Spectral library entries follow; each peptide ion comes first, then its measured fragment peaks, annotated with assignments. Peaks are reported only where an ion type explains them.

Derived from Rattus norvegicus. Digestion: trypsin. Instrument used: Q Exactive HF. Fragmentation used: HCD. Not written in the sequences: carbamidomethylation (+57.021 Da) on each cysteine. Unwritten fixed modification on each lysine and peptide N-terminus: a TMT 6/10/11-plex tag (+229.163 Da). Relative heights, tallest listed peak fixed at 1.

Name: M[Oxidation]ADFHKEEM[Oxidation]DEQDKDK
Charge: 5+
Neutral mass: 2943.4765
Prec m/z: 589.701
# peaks
(110.07, 0.46) [imm(H)]
(120.08, 0.14) [imm(F)]
(230.17, 0.43) [whole tag]
(376.28, 0.48) [y1]
(402.22, 0.09) [b6^3]
(424.79, 0.16) [y3^2]
(482.31, 0.08) [y4^2]
(499.27, 0.46) [b3-CH4SO]
(546.32, 0.19) [y5^2]
(563.27, 0.35) [b3]
(576.90, 1.00) [precursor-CH4SO^5]
(577.11, 0.90) [precursor-CH4SO^5 13C]
(577.30, 0.58) [precursor-CH4SO^5 13C2]
(586.31, 0.08) [precursor-NH3^5]
(610.85, 0.22) [y6^2]
(668.37, 0.20) [y7^2]
(700.04, 0.23) [y11^3]
(709.89, 0.11) [y8-CH4SO^2]
(741.89, 0.10) [y8^2]
Confidence: near certain, 99%

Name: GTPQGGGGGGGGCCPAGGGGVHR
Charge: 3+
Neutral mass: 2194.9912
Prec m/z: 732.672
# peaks
(133.04, 0.29) [imm(C(cam))]
(141.10, 0.05) [int. PA-CO]
(169.10, 0.05) [int. PA]
(172.07, 0.03) [int. GGG]
(175.12, 0.16) [y1]
(230.17, 0.03) [whole tag]
(275.08, 0.04) [int. GGC]
(312.18, 0.11) [y2]
(321.07, 0.04) [int. CC]
(329.13, 0.03) [int. CPA]
(388.24, 0.20) [b2]
(404.21, 0.16) [y9^2]
(484.23, 0.07) [y10^2]
(525.29, 0.06) [y5]
(582.31, 0.12) [y6]
(613.35, 0.25) [b4]
(639.33, 0.43) [y7]
(670.37, 0.12) [b5]
(710.37, 0.19) [y8]
(727.39, 0.11) [b6]
(784.41, 0.11) [b7]
(790.40, 0.06) [y9-NH3]
(807.42, 1.00) [y9]
(841.44, 0.11) [b8]
(898.45, 0.11) [b9]
(955.48, 0.07) [b10]
(967.45, 0.19) [y10]
(1012.50, 0.12) [b11]
(1069.53, 0.14) [b12]
(1201.55, 0.03) [a13]
(1229.55, 0.11) [b13]
(1241.53, 0.04) [y13]
(1389.57, 0.10) [b14]
Confidence: near certain, 99%

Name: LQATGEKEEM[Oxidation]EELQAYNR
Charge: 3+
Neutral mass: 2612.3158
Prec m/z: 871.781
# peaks
(136.08, 0.03) [imm(Y)]
(175.12, 0.06) [y1]
(230.17, 0.12) [whole tag]
(343.25, 0.07) [b1]
(471.32, 0.03) [b2]
(643.40, 0.02) [b4]
(658.38, 0.04) [b8^2]
(722.91, 0.04) [b9^2]
(764.41, 0.04) [y6]
(829.45, 0.03) [b6]
(850.45, 1.00) [precursor-CH4SO^3]
(860.94, 0.03) [b11^2]
(865.79, 0.06) [precursor-H2O^3]
(866.11, 0.10) [precursor-NH3^3]
(893.46, 0.08) [y7]
(925.46, 0.04) [b12^2]
(1081.55, 0.02) [b15^2]
Confidence: near certain, 99%